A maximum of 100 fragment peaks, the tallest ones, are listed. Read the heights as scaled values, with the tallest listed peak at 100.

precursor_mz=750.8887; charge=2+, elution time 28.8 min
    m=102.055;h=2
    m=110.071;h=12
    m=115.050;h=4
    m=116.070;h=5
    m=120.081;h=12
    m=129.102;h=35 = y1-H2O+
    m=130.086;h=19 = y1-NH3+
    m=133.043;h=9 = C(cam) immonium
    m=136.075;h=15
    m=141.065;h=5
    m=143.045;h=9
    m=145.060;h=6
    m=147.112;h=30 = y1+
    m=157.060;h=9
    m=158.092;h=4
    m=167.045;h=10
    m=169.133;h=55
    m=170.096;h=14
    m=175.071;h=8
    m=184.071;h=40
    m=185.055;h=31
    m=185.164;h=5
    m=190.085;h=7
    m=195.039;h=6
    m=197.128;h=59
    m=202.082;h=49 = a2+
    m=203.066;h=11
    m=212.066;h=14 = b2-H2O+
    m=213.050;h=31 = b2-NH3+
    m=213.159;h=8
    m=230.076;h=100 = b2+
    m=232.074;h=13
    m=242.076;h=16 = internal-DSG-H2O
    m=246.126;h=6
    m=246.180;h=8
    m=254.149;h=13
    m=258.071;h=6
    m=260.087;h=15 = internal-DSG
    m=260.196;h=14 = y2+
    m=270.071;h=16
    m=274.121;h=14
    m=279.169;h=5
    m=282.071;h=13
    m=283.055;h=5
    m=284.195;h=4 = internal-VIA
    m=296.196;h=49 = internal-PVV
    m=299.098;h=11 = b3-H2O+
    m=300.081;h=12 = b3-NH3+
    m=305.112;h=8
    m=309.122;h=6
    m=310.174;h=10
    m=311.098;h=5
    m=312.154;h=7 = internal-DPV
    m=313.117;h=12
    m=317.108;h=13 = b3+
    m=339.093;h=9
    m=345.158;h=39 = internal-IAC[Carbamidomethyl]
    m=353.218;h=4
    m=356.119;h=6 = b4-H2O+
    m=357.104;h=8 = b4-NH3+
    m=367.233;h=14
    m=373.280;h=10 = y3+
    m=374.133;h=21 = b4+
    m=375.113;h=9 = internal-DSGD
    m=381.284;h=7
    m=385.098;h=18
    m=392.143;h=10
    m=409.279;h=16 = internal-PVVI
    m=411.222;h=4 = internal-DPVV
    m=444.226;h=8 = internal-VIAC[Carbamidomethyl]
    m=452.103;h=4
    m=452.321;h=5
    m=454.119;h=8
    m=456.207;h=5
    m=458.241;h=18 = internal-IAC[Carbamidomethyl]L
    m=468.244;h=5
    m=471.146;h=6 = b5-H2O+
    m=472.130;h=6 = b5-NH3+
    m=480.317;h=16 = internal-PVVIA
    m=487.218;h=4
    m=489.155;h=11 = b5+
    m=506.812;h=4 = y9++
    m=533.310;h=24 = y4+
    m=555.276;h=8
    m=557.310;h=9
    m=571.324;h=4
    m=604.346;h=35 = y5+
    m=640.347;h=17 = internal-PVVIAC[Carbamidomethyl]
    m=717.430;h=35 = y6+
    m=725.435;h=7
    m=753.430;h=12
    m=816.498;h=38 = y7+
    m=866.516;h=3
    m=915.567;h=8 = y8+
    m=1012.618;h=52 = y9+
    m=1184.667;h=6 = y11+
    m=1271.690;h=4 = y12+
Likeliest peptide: NDSGDPVVIAC[Carbamidomethyl]LIK
ID confidence: confident
Bond coverage: 12 of 13; Precursor neutral mass: 1499.763 Da; Order not fixed by the main ion series: N1-D2

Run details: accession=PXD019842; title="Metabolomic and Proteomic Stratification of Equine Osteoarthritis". Source organism: Equus caballus. Experimental condition: material: synovial fluid; extract: ProteoMiner depleted. The protease used was trypsin. Instrument used: Q Exactive.